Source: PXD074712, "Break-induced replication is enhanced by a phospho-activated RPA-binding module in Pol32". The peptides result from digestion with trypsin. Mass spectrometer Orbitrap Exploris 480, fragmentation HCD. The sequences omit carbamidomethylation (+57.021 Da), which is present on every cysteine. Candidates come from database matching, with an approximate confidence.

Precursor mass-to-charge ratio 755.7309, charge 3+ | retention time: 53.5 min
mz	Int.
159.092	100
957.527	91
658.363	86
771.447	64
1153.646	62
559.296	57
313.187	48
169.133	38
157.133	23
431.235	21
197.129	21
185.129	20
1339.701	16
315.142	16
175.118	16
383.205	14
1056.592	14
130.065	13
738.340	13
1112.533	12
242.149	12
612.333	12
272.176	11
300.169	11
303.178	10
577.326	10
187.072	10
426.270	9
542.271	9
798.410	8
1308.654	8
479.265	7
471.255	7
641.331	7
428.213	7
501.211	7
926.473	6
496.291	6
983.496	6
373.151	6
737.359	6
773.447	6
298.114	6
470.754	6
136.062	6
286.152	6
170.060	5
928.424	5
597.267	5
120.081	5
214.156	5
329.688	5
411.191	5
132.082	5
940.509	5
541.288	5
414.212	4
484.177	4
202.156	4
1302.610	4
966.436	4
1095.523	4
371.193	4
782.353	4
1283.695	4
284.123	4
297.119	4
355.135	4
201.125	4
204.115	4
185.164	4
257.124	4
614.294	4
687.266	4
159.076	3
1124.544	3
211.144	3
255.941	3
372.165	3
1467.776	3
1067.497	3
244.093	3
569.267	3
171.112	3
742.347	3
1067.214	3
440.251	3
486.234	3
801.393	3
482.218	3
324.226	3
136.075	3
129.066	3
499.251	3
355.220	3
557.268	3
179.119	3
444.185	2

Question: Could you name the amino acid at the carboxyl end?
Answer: That is arginine (R).

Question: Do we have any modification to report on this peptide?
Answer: No modifications to list.

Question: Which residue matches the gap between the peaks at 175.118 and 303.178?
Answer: The gap equals 128.060 and corresponds to glutamine (Q), which has a residue mass of 128.059.

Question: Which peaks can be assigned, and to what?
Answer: imm(W) (159.092); y7 (957.527); y5 (658.363); y6 (771.447); y9 (1153.646); y4 (559.296); b3 (313.187); int PV-CO (169.133); a2 (157.133); y3 (431.235); int PV (197.129); b2 (185.129); y11 (1339.701); y1 (175.118); int PVW (383.205); y8 (1056.592); b10 (1112.533); int LQ (242.149); b6 (612.333); int WL-CO (272.176); int WL (300.169); y2 (303.178); y9(2+) (577.326); int GE (187.072); b4 (426.270); y4-NH3 (542.271); b7 (798.410); b12 (1308.654); y7(2+) (479.265); y5-NH3 (641.331); int QIGE (428.213); int GEWQ (501.211); b8 (926.473); int PVWL (496.291); b9 (983.496); int GEW (373.151); y7-NH3(2+) (470.754); y2-NH3 (286.152); int LQ-CO (214.156); y5(2+) (329.688); y3-NH3 (414.212); int GEP (284.123); int QQ (257.124); int GE-CO (159.076); int WQG (372.165); y12 (1467.776); int IG (171.112); int IGEW (486.234); int EWQ (444.185)

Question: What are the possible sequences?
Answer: ALQIGEWQGEPVWLVQQQR (99%)

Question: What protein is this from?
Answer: NAD-capped RNA hydrolase NudC (nudC, P32664, Escherichia coli), residues 43 to 61.

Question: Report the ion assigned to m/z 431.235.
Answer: The annotation at m/z 431.235 is y3, which stands for the last 3 residues (QQR), charge 1+.